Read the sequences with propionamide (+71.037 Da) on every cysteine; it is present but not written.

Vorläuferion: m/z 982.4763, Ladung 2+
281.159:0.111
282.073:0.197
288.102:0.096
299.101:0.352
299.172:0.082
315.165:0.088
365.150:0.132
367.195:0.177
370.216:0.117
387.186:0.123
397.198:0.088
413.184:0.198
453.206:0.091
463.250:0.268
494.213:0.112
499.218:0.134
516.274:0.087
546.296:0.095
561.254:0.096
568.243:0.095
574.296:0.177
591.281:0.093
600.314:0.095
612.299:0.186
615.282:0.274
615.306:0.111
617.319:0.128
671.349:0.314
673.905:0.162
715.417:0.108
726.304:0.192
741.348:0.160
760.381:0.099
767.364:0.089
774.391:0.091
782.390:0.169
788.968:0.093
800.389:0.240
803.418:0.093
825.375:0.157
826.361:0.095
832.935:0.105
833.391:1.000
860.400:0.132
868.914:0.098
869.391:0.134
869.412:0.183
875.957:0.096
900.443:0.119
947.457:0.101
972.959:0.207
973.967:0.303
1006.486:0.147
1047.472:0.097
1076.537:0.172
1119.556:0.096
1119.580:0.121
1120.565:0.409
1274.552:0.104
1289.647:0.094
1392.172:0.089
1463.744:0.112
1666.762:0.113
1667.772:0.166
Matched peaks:
y(5)	463.25
y(6)	600.31
y(7)	671.35
y(8)	800.39
y(10)	1076.54
y(15)++	833.39
y(16)++	868.91
b(4)	299.17
b(7)	612.30
y(16)-NH3++	860.40
b(4)-H2O	281.16
parent-NH3++	973.97
y(16)++ isotope	869.41
Hits:
1. AGVAPESFEYIEAHGTGTK (probable)
Formula: C87H130N22O30 | Calculated monoisotopic mass: 1962.9323 Da | Mass error: +2.9 ppm | Intensity explained: 32% | Cleavages seen: 8 of 18 | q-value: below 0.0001 | Protein: Fatty acid synthase (FASN, P49327) | Residues: 280-298 | Protein's organism: Homo sapiens | Observed mass: 1962.938 Da | Cleavage: one end was not made by the enzyme | Order not shown by the fragments: A1-V3, P5-S7, F8-E9, Y10-I11, G15-K19

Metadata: The sample derives from Homo sapiens. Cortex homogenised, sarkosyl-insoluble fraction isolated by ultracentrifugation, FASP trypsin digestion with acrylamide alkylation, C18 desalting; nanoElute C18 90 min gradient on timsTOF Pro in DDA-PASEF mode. Experimental condition: material: cerebral cortex; clinical group: chronic traumatic encephalopathy; extract: sarkosyl-insoluble fraction. Proteolytic enzyme: trypsin. Mass spectrometer: timsTOF Pro.